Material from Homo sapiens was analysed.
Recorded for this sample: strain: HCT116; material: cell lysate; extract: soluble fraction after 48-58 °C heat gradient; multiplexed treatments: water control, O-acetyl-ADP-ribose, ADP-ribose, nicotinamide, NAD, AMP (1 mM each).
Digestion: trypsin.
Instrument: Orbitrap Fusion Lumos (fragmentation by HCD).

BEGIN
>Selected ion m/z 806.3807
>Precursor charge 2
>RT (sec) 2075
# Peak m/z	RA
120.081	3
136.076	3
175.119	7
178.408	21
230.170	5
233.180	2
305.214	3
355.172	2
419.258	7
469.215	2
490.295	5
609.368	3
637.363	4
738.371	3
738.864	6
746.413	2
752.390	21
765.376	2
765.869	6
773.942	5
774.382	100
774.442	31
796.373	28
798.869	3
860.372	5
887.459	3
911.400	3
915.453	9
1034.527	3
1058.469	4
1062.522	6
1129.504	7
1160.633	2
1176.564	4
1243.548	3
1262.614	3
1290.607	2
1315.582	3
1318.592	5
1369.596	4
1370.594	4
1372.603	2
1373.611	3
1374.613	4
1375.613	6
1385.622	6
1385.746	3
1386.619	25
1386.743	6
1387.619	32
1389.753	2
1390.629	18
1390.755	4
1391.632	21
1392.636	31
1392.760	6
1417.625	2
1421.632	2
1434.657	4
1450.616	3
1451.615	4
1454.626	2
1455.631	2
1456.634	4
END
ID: [TMTpro]-NAFDYFNNM[Oxidation]R [probable]
Modified residues: a TMTpro tag on the N-terminus and oxidation on M9
Elemental formula: C65[13C]7H103N17[15N]2O21S
Error: -0.2 ppm
Share of listed intensity explained: 43%
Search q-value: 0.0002
Ions assigned: 120.081 = Imm-F | 136.076 = Imm-Y | 175.119 = y1 | 305.214 = tag ion | 419.258 = b1 | 490.295 = b2 | 609.368 = a3 | 637.363 = b3 | 752.390 = b4 | 774.382 = p-CH4SO++ | 796.373 = y6-CH4SO | 860.372 = y6 | 887.459 = a5 | 911.400 = y7-CH4SO | 915.453 = b5 | 1034.527 = a6 | 1058.469 = y8-CH4SO | 1062.522 = b6 | 1129.504 = y9-CH4SO | 1176.564 = b7 | 1262.614 = a8 | 1290.607 = b8